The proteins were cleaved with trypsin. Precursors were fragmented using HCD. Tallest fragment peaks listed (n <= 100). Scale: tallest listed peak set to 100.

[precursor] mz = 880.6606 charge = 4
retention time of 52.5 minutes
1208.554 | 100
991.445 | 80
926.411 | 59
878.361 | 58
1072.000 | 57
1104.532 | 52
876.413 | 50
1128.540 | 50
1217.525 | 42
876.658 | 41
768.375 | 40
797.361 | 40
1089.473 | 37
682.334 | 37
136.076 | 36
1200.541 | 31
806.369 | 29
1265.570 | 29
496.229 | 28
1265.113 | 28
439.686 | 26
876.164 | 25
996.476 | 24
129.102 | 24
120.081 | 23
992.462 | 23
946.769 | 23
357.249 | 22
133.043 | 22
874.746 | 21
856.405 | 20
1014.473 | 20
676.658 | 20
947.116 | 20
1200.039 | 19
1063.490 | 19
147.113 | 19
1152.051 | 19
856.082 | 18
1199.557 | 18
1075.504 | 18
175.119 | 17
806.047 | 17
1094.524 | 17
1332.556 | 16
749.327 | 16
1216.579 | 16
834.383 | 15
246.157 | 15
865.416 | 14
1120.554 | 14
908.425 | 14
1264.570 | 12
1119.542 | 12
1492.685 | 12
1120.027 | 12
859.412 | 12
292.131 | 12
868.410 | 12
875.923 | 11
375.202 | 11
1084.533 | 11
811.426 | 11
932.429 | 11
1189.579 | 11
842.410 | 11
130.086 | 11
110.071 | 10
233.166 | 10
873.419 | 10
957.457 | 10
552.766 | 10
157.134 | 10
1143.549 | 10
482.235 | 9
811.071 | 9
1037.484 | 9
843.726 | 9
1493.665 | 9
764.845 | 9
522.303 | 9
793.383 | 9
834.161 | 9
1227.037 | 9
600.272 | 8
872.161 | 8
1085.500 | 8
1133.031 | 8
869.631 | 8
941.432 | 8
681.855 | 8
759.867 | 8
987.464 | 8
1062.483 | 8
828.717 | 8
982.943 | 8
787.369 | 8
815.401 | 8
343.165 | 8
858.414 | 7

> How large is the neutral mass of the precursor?
3518.613 Da, where the mass equals 4 times (m/z − 1.00728).

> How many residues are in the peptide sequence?
The peptide has 28 residues.

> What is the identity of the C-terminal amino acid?
Arginine, i.e. R.

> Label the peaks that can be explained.
- y1, 175.119
- y2, 246.157
- y4, 522.303
- y5, 682.334
- y6, 797.361
- y7, 926.411
- y8, 1089.473
- y9, 1217.525
- y10, 1332.556
- y12²⁺, 764.845
- y15²⁺, 957.457
- y16²⁺, 1014.473
- y16³⁺, 676.658
- y17²⁺, 1072.000
- y18²⁺, 1128.540
- y19²⁺, 1208.554
- y19³⁺, 806.047
- y20²⁺, 1265.113
- y20³⁺, 843.726
- b6, 749.327
- b7, 878.361
- b7²⁺, 439.686
- b8, 991.445
- b8²⁺, 496.229
- b9, 1104.532
- b9²⁺, 552.766
- b10, 1264.570
- b12, 1492.685
- b15²⁺, 932.429
- b16²⁺, 996.476
- b18²⁺, 1094.524
- b19²⁺, 1152.051
- b19³⁺, 768.375
- b20³⁺, 811.071
- b21³⁺, 865.416
- b22³⁺, 908.425
- b23³⁺, 946.769
- y9-H2O²⁺, 600.272
- y17-NH3²⁺, 1063.490
- y18-H2O²⁺, 1119.542
- y18-NH3²⁺, 1120.027
- y19-H2O²⁺, 1199.557
- y19-NH3²⁺, 1200.039
- b16-H2O²⁺, 987.464
- b19-NH3²⁺, 1143.549
- prec-H2O⁴⁺, 876.164
- prec-NH3⁴⁺, 876.413
- internal QY, 292.131
- imm C(cam), 133.043
- imm Y, 136.076
- prec-NH3⁴⁺ M+1, 876.658
- y19-NH3²⁺ M+1, 1200.541

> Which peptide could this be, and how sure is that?
ADRDQYELLC[+57.0215]LDNTRKPVDQYEDC[+57.0215]YLAR [confident]